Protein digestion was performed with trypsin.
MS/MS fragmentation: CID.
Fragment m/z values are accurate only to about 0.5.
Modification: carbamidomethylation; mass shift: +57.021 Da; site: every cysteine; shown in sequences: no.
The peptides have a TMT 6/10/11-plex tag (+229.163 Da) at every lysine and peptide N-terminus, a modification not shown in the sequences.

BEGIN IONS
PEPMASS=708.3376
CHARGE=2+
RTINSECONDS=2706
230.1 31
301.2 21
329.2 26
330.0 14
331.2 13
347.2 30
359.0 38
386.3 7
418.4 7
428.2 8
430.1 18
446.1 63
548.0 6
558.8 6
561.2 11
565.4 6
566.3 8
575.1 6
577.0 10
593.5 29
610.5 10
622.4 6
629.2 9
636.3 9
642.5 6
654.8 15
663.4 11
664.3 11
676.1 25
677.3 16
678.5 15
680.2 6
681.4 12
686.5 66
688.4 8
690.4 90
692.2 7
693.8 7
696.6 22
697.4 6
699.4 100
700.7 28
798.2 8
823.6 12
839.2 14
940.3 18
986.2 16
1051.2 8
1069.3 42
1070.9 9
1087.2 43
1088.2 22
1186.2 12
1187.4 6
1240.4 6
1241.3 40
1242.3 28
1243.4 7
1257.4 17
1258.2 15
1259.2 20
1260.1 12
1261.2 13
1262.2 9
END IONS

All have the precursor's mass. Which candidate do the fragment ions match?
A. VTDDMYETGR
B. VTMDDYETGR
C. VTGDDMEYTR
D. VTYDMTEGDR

D, i.e. VTYDMTEGDR. Counting the matched b and y ions gives 5 for A, 8 for B, 6 for C and 12 for D.

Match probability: 99%
Fragment assignments:
* 699.4 = p-18^2
* 1087.2 = y9
* 1069.3 = b7
* 1241.3 = b9
* 347.2 = y3
* 1242.3 = b9 iso1
* 329.2 = b1
* 1088.2 = y9 iso1
* 301.2 = a1
* 940.3 = b6
* 430.1 = b2
* 986.2 = y8
* 839.2 = b5
* 577.0 = y5
* 1051.2 = b7-18
* 565.4 = a3
* 575.1 = b3-18
* 680.2 = a4